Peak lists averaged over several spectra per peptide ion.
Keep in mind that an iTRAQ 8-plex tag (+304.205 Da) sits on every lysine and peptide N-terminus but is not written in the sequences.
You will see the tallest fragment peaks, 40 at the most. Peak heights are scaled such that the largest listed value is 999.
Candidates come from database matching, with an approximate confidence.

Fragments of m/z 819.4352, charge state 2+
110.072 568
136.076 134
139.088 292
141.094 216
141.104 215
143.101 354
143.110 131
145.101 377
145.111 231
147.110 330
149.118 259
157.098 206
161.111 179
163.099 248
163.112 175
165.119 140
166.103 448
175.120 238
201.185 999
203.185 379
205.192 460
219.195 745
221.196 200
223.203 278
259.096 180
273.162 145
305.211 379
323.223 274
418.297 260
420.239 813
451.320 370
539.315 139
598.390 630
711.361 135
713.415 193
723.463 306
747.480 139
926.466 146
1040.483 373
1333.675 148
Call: DFGSVDN[Deamidated]FK
Certainty: near certain
Other possibilities: none
Calculated monoisotopic mass: 1636.8558 Da
Explained intensity: 24%
Residues whose order the peaks leave open: F2-S4, V5-D6
Annotated peaks: 305.21: tag ion, 420.24: b(1), 451.32: y(1), 539.32: a(2), 598.39: y(2), 711.36: b(4), 713.42: y(3), 1040.48: b(7)

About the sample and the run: Sampled organism(s): Escherichia coli. How were the ions fragmented? By HCD.